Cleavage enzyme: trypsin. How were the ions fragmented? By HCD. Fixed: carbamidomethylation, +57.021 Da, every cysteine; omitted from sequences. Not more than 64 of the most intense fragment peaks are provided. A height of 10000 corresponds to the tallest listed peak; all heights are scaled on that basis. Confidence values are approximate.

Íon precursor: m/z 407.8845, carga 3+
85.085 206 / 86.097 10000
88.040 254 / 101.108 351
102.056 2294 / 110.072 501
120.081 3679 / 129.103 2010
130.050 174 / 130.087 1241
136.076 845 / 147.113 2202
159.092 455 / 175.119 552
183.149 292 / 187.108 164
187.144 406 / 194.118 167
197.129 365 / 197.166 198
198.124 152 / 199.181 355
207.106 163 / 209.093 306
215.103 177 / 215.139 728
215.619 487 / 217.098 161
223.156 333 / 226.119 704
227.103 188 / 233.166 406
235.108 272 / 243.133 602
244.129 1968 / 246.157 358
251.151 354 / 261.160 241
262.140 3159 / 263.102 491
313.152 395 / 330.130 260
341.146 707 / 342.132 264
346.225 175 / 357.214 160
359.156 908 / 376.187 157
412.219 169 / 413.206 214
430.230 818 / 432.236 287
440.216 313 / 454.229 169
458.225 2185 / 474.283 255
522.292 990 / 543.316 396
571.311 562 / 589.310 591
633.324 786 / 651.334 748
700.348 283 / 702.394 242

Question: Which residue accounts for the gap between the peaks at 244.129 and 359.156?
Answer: Delta = 115.027; match: aspartate (D) (residue mass 115.027).

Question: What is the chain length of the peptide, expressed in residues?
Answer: It has 10 residues.

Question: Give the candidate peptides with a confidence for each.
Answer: KDDVLELFDK, 99%

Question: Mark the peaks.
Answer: L/I immonium = 86.097, D immonium = 88.040, a1 = 101.108, E immonium = 102.056, F immonium = 120.081, y1-H2O = 129.103, y1-NH3 = 130.087, y1 = 147.113, int(DV-CO) = 187.108, int(DV) = 215.103, int(LE-CO) = 215.139, b2-H2O = 226.119, b2-NH3 = 227.103, int(LF-CO) = 233.166, int(FD-CO) = 235.108, int(LE) = 243.133, b2 = 244.129, int(LF) = 261.160, y2 = 262.140, int(FD) = 263.102, int(DDV) = 330.130, b3-H2O = 341.146, b3-NH3 = 342.132, b3 = 359.156, int(LFD) = 376.187, a4 = 430.230, b4-H2O = 440.216, b4 = 458.225, y4 = 522.292, a5 = 543.316, b5 = 571.311, y5-H2O = 633.324, y5 = 651.334, b6 = 700.348

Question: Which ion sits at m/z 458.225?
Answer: That peak, m/z 458.225, is b4: the first 4 residues (KDDV), charge 1+.

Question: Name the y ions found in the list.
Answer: y1, y2, y4 and y5.

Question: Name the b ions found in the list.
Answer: b2, b3, b4, b5 and b6.

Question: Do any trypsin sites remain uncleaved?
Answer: 1, after K1.